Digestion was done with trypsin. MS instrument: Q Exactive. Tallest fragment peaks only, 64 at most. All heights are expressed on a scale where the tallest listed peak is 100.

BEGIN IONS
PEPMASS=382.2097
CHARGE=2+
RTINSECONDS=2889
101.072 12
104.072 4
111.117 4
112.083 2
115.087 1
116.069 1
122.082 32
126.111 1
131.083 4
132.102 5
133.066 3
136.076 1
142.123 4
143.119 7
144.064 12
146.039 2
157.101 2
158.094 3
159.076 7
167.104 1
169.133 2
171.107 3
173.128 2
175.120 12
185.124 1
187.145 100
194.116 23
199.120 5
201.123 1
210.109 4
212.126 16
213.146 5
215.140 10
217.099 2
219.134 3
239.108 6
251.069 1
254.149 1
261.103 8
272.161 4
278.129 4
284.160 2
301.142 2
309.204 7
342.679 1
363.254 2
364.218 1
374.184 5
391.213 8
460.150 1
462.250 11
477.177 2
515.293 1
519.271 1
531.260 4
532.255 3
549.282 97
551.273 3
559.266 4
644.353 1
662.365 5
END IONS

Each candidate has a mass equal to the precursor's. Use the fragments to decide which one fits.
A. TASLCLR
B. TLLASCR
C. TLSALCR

Answer: C (TLSALCR).

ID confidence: confident, 99%
Interpreted peaks:
mz,ion
131.083,internal-SA-CO
158.094,y1-NH3
159.076,internal-SA
173.128,internal-LS-CO
175.120,y1
187.145,a2
201.123,internal-LS
215.140,b2
217.099,internal-LC
254.149,internal-LSA-H2O
261.103,y2-NH3
272.161,internal-LSA
278.129,y2
284.160,b3-H2O
374.184,y3-NH3
391.213,y3
462.250,y4
532.255,y5-NH3
549.282,y5
644.353,y6-H2O
662.365,y6